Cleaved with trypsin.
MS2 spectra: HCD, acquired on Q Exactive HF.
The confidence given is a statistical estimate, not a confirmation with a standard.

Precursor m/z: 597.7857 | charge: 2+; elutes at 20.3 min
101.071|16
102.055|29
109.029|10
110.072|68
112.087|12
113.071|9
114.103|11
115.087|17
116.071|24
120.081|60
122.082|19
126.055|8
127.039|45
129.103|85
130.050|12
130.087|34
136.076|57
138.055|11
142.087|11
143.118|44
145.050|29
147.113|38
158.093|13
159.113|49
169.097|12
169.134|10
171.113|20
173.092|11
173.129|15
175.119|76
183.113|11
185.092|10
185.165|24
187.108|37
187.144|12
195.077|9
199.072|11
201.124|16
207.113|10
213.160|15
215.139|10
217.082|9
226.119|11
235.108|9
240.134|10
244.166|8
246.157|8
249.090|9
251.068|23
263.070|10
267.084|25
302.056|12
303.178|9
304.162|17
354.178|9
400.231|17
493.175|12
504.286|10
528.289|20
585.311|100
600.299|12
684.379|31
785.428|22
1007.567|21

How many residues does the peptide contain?
The peptide is 12 residues long.

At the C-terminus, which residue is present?
That is arginine (R).

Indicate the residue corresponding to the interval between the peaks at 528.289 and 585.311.
The residue matching the gap of 57.022 is glycine (G), residue mass 57.021.

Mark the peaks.
y_1	175.119
y_3	303.178
y_4	400.231
y_6	528.289
y_7	585.311
y_8	684.379
y_9	785.428
y_1-17	158.093
b_4-18	493.175
a_2	235.108
int. GAP	226.119
int. APA	240.134
R-17 immonium	112.087
F immonium	120.081

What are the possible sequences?
FDM(+15.99)TVGGAPAGR (0.99)

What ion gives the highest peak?
m/z 585.311 represents y_7, namely the last 7 residues (GGAPAGR), charge 1+.

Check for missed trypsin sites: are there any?
Missed cleavages: none.

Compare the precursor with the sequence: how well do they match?
Taking 597.7822 as the calculated m/z, the error equals +5.8 ppm.

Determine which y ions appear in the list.
y1, y3, y4, y6, y7, y8 and y9.